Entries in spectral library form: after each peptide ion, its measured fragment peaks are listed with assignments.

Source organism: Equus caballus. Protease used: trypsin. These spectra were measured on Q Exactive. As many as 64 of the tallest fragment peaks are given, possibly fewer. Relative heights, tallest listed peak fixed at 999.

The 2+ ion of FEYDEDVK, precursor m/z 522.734
102.056 76 immonium E
103.055 47
110.072 95
120.082 999 immonium F
129.103 250 y1-H2O+
130.087 82 y1-NH3+
136.076 314 immonium Y
147.114 194 y1+
157.135 20
167.056 42
168.056 13
169.053 22
171.114 54
173.130 27
175.120 37
186.092 72
187.145 13
199.181 18
201.124 20
203.140 39
245.078 55 int. DE
246.182 123 y2+
247.109 21
249.125 272 a2+
249.161 52
251.104 21 int. YD-CO
277.120 66 b2+
277.156 30
279.099 71 int. YD
299.063 52
301.060 68
310.177 37
311.126 30
316.167 55
334.178 64
346.977 22
360.106 75 int. DED
361.211 36 y3+
390.132 36 int. EYD-H2O
408.143 32 int. EYD
447.262 21
472.244 23 y4-H2O+
490.253 39 y4+
605.280 37 y5+
768.345 87 y6+
879.375 23 y7-H2O+
897.390 23 y7+
Reliability: 99%